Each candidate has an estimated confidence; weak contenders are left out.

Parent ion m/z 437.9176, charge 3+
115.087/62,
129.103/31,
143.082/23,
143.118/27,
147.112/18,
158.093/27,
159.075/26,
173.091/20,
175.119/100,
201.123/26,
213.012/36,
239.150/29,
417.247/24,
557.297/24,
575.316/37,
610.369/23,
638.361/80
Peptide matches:
1. VRPVGEVGTLER (confidence 90%)
Modified residues: none
Chemical formula: C56H98N18O18
Calculated monoisotopic mass: 1310.7306 Da
Precursor error: +0.2 ppm
Share of listed intensity explained: 60%
Cleavages seen: 4 of 11
Observed mass: 1310.731 Da
Residues whose order the peaks leave open: V1-E6, G8-T9, L10-E11
Matched peaks: 175.12 (y1+), 417.25 (y3+), 575.32 (y5+), 638.36 (b6+), 158.09 (y1-NH3+), 557.30 (y5-H2O+), 239.15 (b2-NH3+), 610.37 (a6+), 159.08 (int. GT)

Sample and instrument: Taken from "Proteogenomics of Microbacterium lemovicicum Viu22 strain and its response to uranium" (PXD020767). The sample is from Microbacterium sp. LEw-1055. Conditions of this sample: strain: Viu22. The peptides result from digestion with trypsin. Mass spectrometer: Q Exactive HF.